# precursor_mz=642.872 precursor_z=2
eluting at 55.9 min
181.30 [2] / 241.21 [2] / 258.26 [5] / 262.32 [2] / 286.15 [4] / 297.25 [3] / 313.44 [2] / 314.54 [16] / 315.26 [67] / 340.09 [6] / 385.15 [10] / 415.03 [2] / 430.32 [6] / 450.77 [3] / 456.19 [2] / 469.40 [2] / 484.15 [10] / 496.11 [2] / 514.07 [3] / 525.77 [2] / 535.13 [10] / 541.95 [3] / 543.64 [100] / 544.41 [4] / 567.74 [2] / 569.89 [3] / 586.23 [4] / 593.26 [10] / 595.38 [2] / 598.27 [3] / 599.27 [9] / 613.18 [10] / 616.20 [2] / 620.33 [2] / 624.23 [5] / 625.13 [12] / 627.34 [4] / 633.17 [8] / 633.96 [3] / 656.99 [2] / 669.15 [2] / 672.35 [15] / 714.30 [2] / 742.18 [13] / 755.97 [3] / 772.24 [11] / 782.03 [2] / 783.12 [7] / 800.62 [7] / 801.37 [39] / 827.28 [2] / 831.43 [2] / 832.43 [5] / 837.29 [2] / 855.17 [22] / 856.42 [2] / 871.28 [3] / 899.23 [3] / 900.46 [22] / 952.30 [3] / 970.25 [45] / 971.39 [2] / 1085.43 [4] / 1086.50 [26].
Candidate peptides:
1. VVWVEEIDK[+6.0201]R[+6.0201], probability 50%
2. VVWVEELDK[+6.0201]R[+6.0201], probability 50%
Precursor neutral mass: 1283.729 Da
Ions assigned (best match):
297.25 → y2-H2O
315.26 → y2
385.15 → b3
430.32 → y3
450.77 → y7(2+)
456.19 → a4
484.15 → b4
543.64 → y8(2+)
593.26 → y9(2+)
595.38 → b5-H2O
613.18 → b5
672.35 → y5
742.18 → b6
801.37 → y6
855.17 → b7
900.46 → y7
952.30 → b8-H2O
970.25 → b8
971.39 → b8+i
1086.50 → y8

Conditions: The sample comes from Mus musculus. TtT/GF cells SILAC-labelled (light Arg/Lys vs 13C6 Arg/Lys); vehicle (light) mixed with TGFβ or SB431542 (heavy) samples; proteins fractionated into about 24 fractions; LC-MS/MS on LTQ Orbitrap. Conditions of this sample: strain: TtT/GF; material: cultured cells; silac mix: vehicle (light) and SB431542 TGFβ receptor I inhibitor (heavy); fraction: fraction 5. enzyme=trypsin. Measurements were performed with LTQ Orbitrap as the instrument. The fragment scans are low resolution (about ±0.5 m/z).